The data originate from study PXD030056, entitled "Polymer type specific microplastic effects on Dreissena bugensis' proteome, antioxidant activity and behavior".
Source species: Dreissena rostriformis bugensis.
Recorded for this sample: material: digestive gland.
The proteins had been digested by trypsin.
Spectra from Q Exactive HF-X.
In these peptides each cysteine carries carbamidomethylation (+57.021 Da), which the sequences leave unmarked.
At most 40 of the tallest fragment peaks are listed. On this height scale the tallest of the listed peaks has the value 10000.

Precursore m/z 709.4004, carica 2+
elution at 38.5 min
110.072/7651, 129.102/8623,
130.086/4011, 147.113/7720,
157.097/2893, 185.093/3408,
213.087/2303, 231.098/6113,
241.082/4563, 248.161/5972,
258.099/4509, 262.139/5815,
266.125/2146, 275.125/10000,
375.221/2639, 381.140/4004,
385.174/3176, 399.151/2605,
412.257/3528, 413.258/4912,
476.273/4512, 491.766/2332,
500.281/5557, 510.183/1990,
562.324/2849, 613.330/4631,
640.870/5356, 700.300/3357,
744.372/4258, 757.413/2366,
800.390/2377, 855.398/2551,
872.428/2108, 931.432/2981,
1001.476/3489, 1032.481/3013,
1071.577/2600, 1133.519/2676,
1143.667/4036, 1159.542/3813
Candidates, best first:
- HHQQLLVSGAVTK: 99%
Calculated mass: 1416.7837 Da; Mass error: +1.8 ppm; Explained intensity: 41%; Bond coverage: 7 of 12; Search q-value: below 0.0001; From protein: Death-associated protein 1 (DPMN_184029, A0A9D4I457); Location: 57-69; Measured neutral mass: 1416.786 Da; Residues the ladder does not order: Q3-L6, S8-A10
Peaks accounted for:
- 275.13: b2
- 129.10: y1-H2O
- 147.11: y1
- 110.07: imm(H)
- 248.16: y2
- 640.87: y12++
- 1143.67: y11
- 130.09: y1-NH3
- 385.17: b3-H2O
- 562.32: y6
- 1071.58: b10
- 757.41: b6
- 491.77: b9-H2O++